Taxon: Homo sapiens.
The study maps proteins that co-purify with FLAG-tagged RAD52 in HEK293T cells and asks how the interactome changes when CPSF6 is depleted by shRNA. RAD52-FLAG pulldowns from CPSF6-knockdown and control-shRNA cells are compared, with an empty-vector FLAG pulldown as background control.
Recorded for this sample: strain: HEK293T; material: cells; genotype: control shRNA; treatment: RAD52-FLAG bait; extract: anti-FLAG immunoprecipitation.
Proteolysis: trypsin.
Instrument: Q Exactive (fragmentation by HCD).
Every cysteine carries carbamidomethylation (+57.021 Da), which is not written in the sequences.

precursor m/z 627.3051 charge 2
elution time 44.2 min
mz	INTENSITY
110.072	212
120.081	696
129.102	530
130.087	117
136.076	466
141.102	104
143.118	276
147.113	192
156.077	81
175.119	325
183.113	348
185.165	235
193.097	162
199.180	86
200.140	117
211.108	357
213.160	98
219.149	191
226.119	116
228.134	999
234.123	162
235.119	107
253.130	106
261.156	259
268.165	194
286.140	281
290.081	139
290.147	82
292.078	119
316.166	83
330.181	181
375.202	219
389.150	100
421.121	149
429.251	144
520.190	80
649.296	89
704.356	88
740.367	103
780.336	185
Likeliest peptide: INFVMCEVNK
Match probability: 0.99
Alternative assignments: none
Mods: only the fixed ones
Molecular formula: C54H88N14O16S2
Theoretical neutral mass: 1252.5944 Da
Bonds covered: 6 of 9
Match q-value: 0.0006
Protein: BAG family molecular chaperone regulator 5 (BAG5, Q9UL15)
Protein's organism: Homo sapiens
Measured neutral mass: 1252.596 Da
Residues the ladder does not order: I1-N2, C6-V8
Matched peaks: 120.081 = Imm-F | 129.102 = y1-H2O | 130.087 = y1-NH3 | 147.113 = y1 | 200.140 = a2 | 211.108 = b2-NH3 | 228.134 = b2 | 261.156 = y2 | 375.202 = b3 | 389.150 = internal-CEV | 421.121 = internal-MCE | 520.190 = internal-VMCE | 649.296 = y5 | 780.336 = y6